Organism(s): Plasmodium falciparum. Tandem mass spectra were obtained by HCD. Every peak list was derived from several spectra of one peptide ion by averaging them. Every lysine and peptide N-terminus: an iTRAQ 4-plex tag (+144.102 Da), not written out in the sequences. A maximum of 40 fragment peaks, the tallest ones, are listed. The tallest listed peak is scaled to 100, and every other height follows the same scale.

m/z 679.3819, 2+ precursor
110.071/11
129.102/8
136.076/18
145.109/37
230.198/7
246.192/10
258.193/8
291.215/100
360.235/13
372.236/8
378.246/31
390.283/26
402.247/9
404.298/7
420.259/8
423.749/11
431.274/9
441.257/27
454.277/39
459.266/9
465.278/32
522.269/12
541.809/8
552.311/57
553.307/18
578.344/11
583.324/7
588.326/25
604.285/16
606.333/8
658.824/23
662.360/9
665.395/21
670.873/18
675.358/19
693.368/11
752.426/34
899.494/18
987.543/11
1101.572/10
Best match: INSFSLSSSK
ID confidence: 0.99
Chemical formula: C54[13C]6H100N14[15N]2O19 | Theoretical neutral mass: 1356.7493 Da | Residues the ladder does not order: none
Fragment ions: 291.22 y1 +K, 378.25 y2 +S, 465.28 y3 +S, 552.31 y4 +S, 665.40 y5 +L, 752.43 y6 +S, 899.49 y7 +F, 258.19 b1 +I, 372.24 b2 +N, 459.27 b3 +S, 606.33 b4 +F, 693.37 b5 +S, 360.24 y2-18, 441.26 b3-18, 588.33 b4-18, 675.36 b5-18, 230.20 a1, 431.27 a3, 578.34 a4, 670.87 p-17^2+, 145.11 cleaved tag, 553.31 y4 iso1